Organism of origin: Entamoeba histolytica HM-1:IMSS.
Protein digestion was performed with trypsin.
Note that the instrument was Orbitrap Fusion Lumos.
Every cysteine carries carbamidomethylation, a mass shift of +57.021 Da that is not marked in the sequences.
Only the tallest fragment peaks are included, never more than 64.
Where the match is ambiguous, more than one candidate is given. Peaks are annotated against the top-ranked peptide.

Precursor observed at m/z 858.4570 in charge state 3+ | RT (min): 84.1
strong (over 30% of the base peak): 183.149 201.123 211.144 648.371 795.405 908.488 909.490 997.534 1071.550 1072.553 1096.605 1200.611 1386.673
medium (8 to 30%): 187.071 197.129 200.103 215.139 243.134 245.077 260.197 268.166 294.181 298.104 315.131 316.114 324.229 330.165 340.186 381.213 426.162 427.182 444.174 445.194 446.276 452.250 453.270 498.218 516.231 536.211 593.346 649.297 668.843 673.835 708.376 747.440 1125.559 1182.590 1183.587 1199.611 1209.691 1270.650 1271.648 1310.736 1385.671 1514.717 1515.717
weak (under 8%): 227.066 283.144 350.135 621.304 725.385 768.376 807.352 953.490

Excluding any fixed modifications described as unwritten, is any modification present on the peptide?
No reportable modification.

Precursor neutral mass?
Neutral mass = 3 × (m/z − 1.00728) = 2572.349 Da.

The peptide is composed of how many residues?
It has 23 residues.

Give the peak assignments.
294.18 y2 +FK, 381.21 y3 +S, 452.25 y4 +A, 648.37 y6 +PV, 747.44 y7 +V, 997.53 y9 +SY, 1096.61 y10 +V, 1209.69 y11 +L, 1310.74 y12 +T, 211.14 b2 +LP, 324.23 b3 +I, 453.27 b4 +E, 768.38 b7 +GEE, 953.49 b9 +GK, 673.84 b12-H2O 2+, 183.15 a2, 268.17 internal-PVA, 298.10 internal-EGE-H2O, 316.11 internal-EGE, 340.19 internal-PIE

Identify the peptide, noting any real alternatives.
LPIEGEEGKFYTLVSYVPVASFK (prob. 99%)
Apparently also in the isolation window: SLEDAQYISDFWLK, charge 2, m/z 857.92; its peaks: 201.12 b2, 260.20 y2, 330.17 b3, 445.19 b4, 446.28 y3, 516.23 b5, 593.35 y4, 708.38 y5, 795.41 y6, 807.35 b7, 908.49 y7, 1071.55 y8, 1199.61 y9, 1270.65 y10, 1385.67 y11, 1514.72 y12